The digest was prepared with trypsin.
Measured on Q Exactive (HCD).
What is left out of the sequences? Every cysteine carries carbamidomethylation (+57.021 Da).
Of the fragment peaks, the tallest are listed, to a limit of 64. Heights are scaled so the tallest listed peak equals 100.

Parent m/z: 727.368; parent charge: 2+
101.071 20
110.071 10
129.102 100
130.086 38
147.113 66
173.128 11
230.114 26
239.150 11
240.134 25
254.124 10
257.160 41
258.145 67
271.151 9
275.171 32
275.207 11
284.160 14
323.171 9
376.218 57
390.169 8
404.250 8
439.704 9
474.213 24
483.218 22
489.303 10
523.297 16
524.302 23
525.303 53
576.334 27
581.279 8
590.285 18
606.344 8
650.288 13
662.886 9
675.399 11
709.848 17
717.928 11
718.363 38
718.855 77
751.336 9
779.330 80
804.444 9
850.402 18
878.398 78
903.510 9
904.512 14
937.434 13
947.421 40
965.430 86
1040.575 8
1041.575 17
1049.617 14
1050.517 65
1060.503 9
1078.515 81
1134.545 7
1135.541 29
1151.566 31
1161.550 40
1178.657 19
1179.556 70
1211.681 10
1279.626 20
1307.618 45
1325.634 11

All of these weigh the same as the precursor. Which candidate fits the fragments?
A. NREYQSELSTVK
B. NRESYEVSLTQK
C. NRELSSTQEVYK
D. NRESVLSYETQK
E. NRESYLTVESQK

The answer is NRESYEVSLTQK, option B. How many b and y ions match? 3 for A, 19 for B, 3 for C, 8 for D and 8 for E.

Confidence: secure
Interpreted peaks:
| m/z | ion |
|---|---|
| 129.102 | y_1-H2O |
| 965.430 | b_8 |
| 1078.515 | b_9 |
| 779.330 | b_6 |
| 878.398 | b_7 |
| 718.855 | precursor-NH3++ |
| 1179.556 | b_10 |
| 258.145 | y_2-NH3 |
| 147.113 | y_1 |
| 1050.517 | a_9 |
| 376.218 | y_3 |
| 1307.618 | b_11 |
| 257.160 | y_2-H2O |
| 1161.550 | b_10-H2O |
| 947.421 | b_8-H2O |
| 718.363 | precursor-H2O++ |
| 130.086 | y_1-NH3 |
| 275.171 | y_2 |
| 1151.566 | a_10 |
| 576.334 | y_5 |
| 230.114 | int TQ |
| 474.213 | b_8-H2O++ |
| 483.218 | b_8++ |
| 1279.626 | a_11 |
| 101.071 | immonium Q |
| 850.402 | a_7 |
| 590.285 | b_10++ |
| 650.288 | b_5 |
| 937.434 | a_8 |
| 675.399 | y_6 |
| 254.124 | b_2-NH3 |
| 489.303 | y_4 |
| 439.704 | b_7++ |
| 271.151 | b_2 |
| 804.444 | y_7 |
| 751.336 | a_6 |
| 1060.503 | b_9-H2O |
| 581.279 | b_10-H2O++ |
| 390.169 | b_6++ |